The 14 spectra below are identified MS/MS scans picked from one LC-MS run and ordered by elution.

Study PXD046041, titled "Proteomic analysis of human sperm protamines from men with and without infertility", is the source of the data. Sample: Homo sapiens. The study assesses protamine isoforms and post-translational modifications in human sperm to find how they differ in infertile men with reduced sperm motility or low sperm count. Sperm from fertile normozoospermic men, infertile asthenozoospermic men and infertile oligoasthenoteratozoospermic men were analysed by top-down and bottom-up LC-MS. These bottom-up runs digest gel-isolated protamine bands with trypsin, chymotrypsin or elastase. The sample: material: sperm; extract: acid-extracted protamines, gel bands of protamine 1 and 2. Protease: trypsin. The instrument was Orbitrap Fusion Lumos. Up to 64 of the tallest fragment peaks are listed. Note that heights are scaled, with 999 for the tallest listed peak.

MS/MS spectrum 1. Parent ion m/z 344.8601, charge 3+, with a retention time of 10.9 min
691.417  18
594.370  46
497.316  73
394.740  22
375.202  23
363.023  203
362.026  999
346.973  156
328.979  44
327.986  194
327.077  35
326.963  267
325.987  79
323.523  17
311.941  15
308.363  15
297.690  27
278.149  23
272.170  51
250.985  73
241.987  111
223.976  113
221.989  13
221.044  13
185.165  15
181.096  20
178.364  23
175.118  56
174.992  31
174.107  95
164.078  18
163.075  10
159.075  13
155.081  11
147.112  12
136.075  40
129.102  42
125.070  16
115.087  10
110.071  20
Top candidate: M[Oxidation]PPPPPKPR
Certainty: high
Cleavages seen: 6 of 8
Marked peaks: y4 497.316, y1 175.118, y2 272.170, y5 594.370, y5++ 297.690, b3-CH4SO 278.149, b4-CH4SO 375.202, y7++ 394.740, b2-CH4SO 181.096, y6 691.417

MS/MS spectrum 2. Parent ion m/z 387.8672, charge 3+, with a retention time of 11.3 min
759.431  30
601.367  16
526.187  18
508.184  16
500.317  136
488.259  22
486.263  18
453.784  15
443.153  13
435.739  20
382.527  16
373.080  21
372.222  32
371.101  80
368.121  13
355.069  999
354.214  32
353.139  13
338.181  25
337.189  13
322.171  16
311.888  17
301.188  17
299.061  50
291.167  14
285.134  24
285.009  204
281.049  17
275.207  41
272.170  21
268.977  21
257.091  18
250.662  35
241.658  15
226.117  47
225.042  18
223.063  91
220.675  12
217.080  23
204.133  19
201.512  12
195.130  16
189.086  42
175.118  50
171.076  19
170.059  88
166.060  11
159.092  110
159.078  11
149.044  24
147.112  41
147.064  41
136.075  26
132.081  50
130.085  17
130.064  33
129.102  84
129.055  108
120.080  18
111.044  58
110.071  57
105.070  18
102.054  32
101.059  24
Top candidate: WSEGTTPQKK
Certainty: high
Cleavages seen: 6 of 9
Marked peaks: y4 500.317, Imm-W 159.092, y1-H2O 129.102, y1 147.112, y2 275.207, y4++ 250.662, Imm-E 102.054, y7 759.431, y9++ 488.259, y8-H2O++ 435.739, y1-NH3 130.085, y5++ 301.188, y5 601.367

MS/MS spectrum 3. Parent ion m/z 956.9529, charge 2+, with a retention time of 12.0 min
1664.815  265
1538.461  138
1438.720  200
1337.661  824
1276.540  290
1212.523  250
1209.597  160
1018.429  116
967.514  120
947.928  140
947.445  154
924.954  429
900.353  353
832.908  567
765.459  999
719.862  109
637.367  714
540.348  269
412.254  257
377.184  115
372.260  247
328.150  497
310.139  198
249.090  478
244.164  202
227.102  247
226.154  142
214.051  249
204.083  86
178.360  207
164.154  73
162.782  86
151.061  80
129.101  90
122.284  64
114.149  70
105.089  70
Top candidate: TM[Oxidation]PETPTGDSDPQPAPKK
Certainty: high
Cleavages seen: 7 of 17
Marked peaks: y7 765.459, y13 1337.661, y16++ 832.908, internal PET 328.150, b2 249.090, p-CH4SO++ 924.954, y5 540.348, y16 1664.815, y3 372.260, internal PE 227.102, y14 1438.720, internal PET-H2O 310.139, internal PK 226.154, y9 967.514, y14++ 719.862, y1-H2O 129.101

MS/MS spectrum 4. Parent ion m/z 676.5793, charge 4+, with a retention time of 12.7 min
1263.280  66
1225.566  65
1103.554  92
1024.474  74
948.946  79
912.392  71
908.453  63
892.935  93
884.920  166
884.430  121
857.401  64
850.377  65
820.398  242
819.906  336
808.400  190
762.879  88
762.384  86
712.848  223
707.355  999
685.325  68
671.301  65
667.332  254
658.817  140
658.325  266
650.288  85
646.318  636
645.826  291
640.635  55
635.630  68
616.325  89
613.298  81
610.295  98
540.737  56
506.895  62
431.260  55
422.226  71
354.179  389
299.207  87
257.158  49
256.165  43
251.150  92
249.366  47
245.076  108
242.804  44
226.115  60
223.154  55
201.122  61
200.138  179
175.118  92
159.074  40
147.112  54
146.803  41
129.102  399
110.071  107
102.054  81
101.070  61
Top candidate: AKVTSEPQKPNEDVDEQTPSTSSTK
Certainty: very high
Cleavages seen: 13 of 24
Marked peaks: y7 707.355, y1-H2O 129.102, y7++ 354.179, b15++ 819.906, b13++ 712.848, y8 808.400, b2 200.138, y24++++ 658.817, b16++ 884.430, y6 610.295, b6 616.325, b14++ 13C 762.879, b3 299.207, b14++ 762.384, Imm-E 102.054, y4 422.226, Imm-Q 101.070, y1 147.112

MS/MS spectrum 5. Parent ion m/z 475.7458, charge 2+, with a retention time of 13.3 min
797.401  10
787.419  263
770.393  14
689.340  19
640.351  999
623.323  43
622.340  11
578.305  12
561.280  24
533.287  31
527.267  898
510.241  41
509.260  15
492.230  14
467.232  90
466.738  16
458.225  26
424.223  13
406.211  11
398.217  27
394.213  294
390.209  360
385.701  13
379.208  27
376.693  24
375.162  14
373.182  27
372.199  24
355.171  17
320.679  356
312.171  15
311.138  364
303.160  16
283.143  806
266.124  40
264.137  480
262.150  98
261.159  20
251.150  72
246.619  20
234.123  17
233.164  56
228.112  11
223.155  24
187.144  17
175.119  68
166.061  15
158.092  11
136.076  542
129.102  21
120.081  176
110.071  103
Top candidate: YFLHQSR
Certainty: very high
Cleavages seen: 6 of 6
Marked peaks: y5 640.351, y4 527.267, a2 283.143, Imm-Y 136.076, y4++ 264.137, b2 311.138, y3 390.209, y5++ 320.679, y6++ 394.213, y6 787.419, Imm-F 120.081, Imm-H 110.071, y2 262.150, p-NH3++ 467.232, internal LH 251.150, y1 175.119, internal FL-CO 233.164, y5-NH3 623.323, y4-NH3 510.241, internal HQ 266.124, a4 533.287, y3-NH3 373.182, internal LHQ 379.208, internal FLH 398.217, y3-H2O 372.199, internal LH-CO 223.155, b4 561.280, internal FL 261.159, b5 689.340, p-H2O++ 466.738, y4-H2O 509.260, y6-NH3 770.393, b3 424.223, y6-NH3++ 385.701, b3-H2O 406.211, y5-H2O 622.340, y1-NH3 158.092

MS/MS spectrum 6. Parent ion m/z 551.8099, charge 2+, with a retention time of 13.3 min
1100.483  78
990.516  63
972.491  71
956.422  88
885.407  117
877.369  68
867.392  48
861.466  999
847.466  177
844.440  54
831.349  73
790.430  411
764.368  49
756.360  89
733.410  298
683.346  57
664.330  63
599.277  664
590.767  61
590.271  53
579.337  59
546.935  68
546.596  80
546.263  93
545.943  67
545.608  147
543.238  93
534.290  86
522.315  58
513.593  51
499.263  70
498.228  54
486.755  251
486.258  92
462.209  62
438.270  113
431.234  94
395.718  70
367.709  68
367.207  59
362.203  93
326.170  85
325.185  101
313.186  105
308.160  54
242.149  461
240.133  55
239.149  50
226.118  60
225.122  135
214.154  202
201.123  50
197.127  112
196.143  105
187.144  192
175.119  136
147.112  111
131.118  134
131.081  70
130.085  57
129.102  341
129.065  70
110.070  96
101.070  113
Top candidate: IQAGPGGPHLR
Certainty: very high
Cleavages seen: 6 of 10
Marked peaks: y9 861.466, b2 242.149, y8 790.430, y7 733.410, y10-NH3++ 486.755, a2 214.154, y1 175.119, b2-NH3 225.122, Imm-Q 101.070, b3 313.186, Imm-H 110.070, y9++ 431.234, y10-NH3 972.491, y8++ 395.718, internal AG 129.065, internal AGP 226.118, y7++ 367.207, y5 579.337, y4 522.315, y9-NH3 844.440
Apparently also in the isolation window: QITIPSQEQEHSQK/3 at m/z 551.61, with y1 147.112, y3 362.203, y4 499.263, y6 756.360, y7 885.407

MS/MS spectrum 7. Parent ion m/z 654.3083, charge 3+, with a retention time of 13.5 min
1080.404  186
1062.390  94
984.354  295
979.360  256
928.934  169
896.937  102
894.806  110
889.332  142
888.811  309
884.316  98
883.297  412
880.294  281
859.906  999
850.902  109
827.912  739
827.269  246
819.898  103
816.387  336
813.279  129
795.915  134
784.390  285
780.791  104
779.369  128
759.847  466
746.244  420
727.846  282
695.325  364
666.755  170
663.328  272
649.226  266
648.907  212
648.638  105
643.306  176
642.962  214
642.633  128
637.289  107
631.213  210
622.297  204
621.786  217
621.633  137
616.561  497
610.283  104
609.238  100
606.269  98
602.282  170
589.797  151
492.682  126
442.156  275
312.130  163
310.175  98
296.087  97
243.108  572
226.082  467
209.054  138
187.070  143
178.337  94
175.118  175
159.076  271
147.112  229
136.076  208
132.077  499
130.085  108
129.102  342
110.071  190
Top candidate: NQSLEFSTM[Oxidation]KAEM[Oxidation]KER
Certainty: high
Cleavages seen: 7 of 15
Marked peaks: y14++ 859.906, b2 243.108, b2-NH3 226.082, y12++ 759.847, y11++ 695.325, y13++ 816.387, y13-CH4SO++ 784.390, y12-CH4SO++ 727.846, y11-CH4SO++ 663.328, y10++ 621.786, y1 175.118, b3-H2O 312.130, y10-CH4SO++ 589.797, y6 779.369, y14-H2O++ 850.902

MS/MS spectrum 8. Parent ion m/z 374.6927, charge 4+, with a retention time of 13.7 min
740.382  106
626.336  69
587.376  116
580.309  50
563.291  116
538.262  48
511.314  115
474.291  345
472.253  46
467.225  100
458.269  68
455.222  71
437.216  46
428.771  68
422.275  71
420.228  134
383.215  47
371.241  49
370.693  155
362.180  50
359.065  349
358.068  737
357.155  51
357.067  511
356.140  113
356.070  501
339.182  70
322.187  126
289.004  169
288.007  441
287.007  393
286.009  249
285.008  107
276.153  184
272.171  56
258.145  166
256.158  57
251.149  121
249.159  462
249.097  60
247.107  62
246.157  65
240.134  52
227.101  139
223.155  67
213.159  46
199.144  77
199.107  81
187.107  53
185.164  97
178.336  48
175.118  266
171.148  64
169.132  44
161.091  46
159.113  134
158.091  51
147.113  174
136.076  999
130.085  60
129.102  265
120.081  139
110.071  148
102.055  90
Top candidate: TSPEELVNDHARK
Certainty: high
Cleavages seen: 5 of 12
Marked peaks: y1-H2O 129.102, y1 147.113, a3 258.145, y6++ 370.693, Imm-H 110.071, y7++ 420.228, y4 511.314, y6 740.382, Imm-E 102.055, y5 626.336, y1-NH3 130.085, y4++ 256.158, y6-NH3++ 362.180, a2 161.091

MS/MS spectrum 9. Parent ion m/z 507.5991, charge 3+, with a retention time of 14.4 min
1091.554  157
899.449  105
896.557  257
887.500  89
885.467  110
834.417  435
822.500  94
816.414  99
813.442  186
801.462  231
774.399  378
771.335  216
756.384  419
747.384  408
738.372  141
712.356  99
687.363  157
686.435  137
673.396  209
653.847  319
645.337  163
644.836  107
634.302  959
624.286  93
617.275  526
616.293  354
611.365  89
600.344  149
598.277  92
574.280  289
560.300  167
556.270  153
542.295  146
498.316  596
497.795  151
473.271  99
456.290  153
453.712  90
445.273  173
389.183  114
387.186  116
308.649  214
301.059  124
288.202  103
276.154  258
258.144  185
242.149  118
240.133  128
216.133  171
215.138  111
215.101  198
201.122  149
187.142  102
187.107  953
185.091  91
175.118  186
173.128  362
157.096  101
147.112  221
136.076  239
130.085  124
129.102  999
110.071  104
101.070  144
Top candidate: DVSKGSISIQTEEK
Certainty: very high
Cleavages seen: 8 of 13
Marked peaks: y1-H2O 129.102, y5 634.302, a2 187.107, y5-NH3 617.275, y7 834.417, b8-H2O 756.384, y6 747.384, b8 774.399, internal SI-CO 173.128, y5-H2O 616.293, y12++ 653.847, b6 574.280, y2 276.154, y1 147.112, y5-H2O++ 308.649, b2 215.101, y2-H2O 258.144, internal SK 216.133, y12-NH3++ 645.337, b7 687.363, y10 1091.554, b6-H2O 556.270, internal SI 201.122, Imm-Q 101.070, y1-NH3 130.085, internal IQ 242.149, y3-H2O 387.186, y12-H2O++ 644.836, y7-H2O 816.414

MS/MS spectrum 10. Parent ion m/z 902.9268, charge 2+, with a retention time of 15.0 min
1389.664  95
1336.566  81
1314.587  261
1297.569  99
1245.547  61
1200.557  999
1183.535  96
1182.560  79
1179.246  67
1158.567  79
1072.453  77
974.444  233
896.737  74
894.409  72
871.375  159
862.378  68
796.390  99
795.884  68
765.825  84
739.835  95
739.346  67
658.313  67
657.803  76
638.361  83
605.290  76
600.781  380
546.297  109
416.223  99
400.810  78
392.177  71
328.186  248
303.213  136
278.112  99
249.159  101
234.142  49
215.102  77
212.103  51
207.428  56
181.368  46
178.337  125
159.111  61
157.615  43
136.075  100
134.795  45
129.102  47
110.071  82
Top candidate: VDLYNPEGQQDQDRK
Certainty: high
Cleavages seen: 6 of 14
Marked peaks: y10 1200.557, y10++ 600.781, y11 1314.587, b3 328.186, b8-NH3 871.375, y2 303.213, y4 546.297, Imm-Y 136.075, y11-NH3 1297.569, internal YN 278.112, y10-NH3 1183.535, b2 215.102, b5 605.290, y11++ 657.803, p-NH3++ 894.409, internal DLY 392.177, internal NP 212.103, y1-H2O 129.102

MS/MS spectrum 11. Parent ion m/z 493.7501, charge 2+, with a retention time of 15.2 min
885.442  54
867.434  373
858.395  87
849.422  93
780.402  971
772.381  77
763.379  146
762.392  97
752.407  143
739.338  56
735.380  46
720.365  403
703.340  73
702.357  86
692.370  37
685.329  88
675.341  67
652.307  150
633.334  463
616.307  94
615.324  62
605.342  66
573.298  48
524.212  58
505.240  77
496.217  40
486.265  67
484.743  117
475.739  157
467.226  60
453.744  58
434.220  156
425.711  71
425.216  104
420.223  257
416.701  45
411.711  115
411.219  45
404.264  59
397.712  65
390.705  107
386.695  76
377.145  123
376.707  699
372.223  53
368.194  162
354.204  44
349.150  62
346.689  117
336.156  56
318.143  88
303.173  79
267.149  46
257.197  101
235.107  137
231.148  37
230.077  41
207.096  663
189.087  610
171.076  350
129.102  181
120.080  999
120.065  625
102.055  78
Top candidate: KKDGGFFST
Certainty: very high
Cleavages seen: 7 of 8
Marked peaks: Imm-F 120.080, b7 780.402, y2 207.096, y1 120.065, y2-H2O 189.087, b6 633.334, b8 867.434, b8++ 434.220, b7-NH3 763.379, a7 752.407, internal FS 235.107, internal DGGF 377.145, p-H2O++ 484.743, b7++ 390.705, b8-H2O++ 425.216, b2 257.197, b7-H2O 762.392, b6-NH3 616.307, b8-H2O 849.422, y8 858.395, y1-H2O 102.055, b8-NH3++ 425.711, b5 486.265, a6 605.342, b6-H2O 615.324, y3-H2O 336.156, b3 372.223, internal DGG 230.077

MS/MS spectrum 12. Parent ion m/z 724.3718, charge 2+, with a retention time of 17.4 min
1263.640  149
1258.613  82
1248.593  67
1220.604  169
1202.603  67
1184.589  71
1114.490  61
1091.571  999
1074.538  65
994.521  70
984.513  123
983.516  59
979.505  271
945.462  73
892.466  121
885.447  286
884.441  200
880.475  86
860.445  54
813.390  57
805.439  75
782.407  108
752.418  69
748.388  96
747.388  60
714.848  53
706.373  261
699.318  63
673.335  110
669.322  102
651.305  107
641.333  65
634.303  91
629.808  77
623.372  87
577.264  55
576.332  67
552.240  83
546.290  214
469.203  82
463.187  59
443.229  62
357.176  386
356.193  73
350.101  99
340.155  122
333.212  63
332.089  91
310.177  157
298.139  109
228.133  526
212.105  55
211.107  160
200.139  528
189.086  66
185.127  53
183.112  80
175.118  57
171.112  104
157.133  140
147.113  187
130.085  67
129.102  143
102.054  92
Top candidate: NLEPNQETVIYK
Certainty: very high
Cleavages seen: 8 of 11
Marked peaks: y9 1091.571, a2 200.139, b2 228.133, b3 357.176, y9++ 546.290, y1 147.113, y10 1220.604, b2-NH3 211.107, y2 310.177, y1-H2O 129.102, internal PNQETV 669.322, Imm-E 102.054, y5 623.372, y7 880.475, internal EPNQ 469.203, y8 994.521, y6 752.418, y1-NH3 130.085, y10-H2O 1202.603, y9-NH3 1074.538, internal PN 212.105
Apparently also in the isolation window: AIGGGLSSVGGGSSTIK/2 at m/z 724.39, with b2 185.127, b5 356.193, y8 706.373, y9 805.439, y10 892.466, y11 979.505

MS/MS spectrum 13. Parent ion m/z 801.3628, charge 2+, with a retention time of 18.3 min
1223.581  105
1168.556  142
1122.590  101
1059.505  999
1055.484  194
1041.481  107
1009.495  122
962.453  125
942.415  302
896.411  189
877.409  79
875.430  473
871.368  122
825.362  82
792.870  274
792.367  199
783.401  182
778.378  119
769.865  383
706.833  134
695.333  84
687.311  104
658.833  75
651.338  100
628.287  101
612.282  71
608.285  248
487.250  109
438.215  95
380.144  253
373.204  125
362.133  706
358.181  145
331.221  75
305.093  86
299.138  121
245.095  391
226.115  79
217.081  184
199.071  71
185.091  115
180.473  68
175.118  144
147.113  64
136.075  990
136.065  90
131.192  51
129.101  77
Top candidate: DTYYPSPGAYNPEK
Certainty: very high
Cleavages seen: 9 of 13
Marked peaks: y10 1059.505, Imm-Y 136.075, b3-H2O 362.133, y8 875.430, b3 380.144, b2 217.081, y9 962.453, y3 373.204, y7 778.378, internal PS 185.091, y4 487.250, y8++ 438.215, y1-H2O 129.101, b2-H2O 199.071, y1 147.113

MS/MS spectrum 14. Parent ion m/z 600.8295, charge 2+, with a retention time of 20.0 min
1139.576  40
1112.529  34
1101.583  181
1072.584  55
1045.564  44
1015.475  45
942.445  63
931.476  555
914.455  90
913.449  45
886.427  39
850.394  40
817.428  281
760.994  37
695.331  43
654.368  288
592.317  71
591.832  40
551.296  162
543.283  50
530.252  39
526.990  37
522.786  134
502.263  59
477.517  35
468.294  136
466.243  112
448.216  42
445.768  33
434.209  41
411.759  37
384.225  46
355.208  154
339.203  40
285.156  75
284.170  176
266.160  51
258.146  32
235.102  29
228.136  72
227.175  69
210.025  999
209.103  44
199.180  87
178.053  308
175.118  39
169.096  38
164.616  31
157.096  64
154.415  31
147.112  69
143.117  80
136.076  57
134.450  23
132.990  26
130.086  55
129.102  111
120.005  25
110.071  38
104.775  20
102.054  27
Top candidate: VGINYWLAHK
Certainty: very high
Cleavages seen: 9 of 9
Marked peaks: y7 931.476, y5 654.368, y6 817.428, y9 1101.583, y2 284.170, y9++ 551.296, y3 355.208, y4 468.294, y8++ 522.786, y7++ 466.243, a2 129.102, y7-NH3 914.455, internal GIN 285.156, internal IN 228.136, p-NH3++ 592.317, y1 147.112, b2 157.096, Imm-Y 136.076, y1-NH3 130.086, y2-H2O 266.160, b4 384.225, internal AH 209.103, internal GINY 448.216, p-H2O++ 591.832, b5-NH3 530.252, Imm-H 110.071